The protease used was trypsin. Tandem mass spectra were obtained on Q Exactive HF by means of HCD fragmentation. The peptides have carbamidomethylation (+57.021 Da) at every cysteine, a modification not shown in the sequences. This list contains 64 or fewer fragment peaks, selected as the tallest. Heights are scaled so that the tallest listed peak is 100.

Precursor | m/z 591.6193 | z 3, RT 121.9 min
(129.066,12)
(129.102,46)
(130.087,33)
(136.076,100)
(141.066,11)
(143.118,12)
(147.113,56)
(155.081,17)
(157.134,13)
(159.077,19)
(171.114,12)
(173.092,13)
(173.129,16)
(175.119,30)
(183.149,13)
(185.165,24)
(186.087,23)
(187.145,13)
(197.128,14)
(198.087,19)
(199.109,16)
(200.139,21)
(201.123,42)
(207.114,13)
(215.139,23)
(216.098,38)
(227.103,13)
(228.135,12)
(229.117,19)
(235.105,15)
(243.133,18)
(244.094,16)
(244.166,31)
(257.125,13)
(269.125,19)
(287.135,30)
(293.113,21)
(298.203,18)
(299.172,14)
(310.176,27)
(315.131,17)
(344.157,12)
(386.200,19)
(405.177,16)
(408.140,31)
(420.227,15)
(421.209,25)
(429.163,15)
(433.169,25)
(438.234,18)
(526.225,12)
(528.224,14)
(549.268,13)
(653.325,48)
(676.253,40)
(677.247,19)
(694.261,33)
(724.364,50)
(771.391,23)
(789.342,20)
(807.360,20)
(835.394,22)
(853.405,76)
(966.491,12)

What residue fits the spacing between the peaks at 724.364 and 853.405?
Gap of 129.041 observed, consistent with residue mass 129.043 for glutamate (E).

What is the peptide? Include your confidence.
* QSAYEDLIEASQQYK: 0.99

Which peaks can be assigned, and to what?
147.11: y1 | 310.18: y2 | 438.23: y3 | 653.33: y5 | 724.36: y6 | 853.41: y7 | 966.49: y8 | 216.10: b2 | 287.14: b3 | 807.36: b7 | 129.10: y1-18 | 130.09: y1-17 | 420.23: y3-18 | 421.21: y3-17 | 549.27: y4-17 | 835.39: y7-18 | 198.09: b2-18 | 269.13: b3-18 | 433.17: b4-17 | 676.25: b6-18 | 677.25: b6-17 | 789.34: b7-18 | 141.07: internal SA-18 | 159.08: internal SA | 201.12: internal DL-28 | 215.14: internal IE-28 | 229.12: internal DL | 243.13: internal IE | 257.13: internal QQ | 293.11: internal YE | 344.16: internal SQQ | 408.14: internal YED | 136.08: imm(Y)

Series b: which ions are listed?
b2, b3 and b7.